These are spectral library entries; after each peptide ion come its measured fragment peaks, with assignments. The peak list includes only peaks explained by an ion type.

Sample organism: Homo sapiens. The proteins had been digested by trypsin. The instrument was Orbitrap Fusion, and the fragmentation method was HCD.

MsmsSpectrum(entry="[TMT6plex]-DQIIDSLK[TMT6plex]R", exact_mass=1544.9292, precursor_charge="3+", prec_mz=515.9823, peakList=[(158.091,6,"y(1)-NH3"),(175.118,56,"y(1)"),(230.169,66,"tag ion"),(345.193,18,"b(1)"),(366.748,100,"y(4) 2+"),(445.254,5,"a(2)"),(473.254,40,"b(2)"),(558.349,12,"a(3)"),(586.338,31,"b(3)"),(601.377,18,"y(8) 2+"),(686.408,11,"b(8) 2+"),(699.429,8,"b(4)"),(715.473,5,"y(4)-NH3"),(814.450,39,"b(5)"),(830.494,12,"y(5)-NH3")])
Estimated probability: 0.99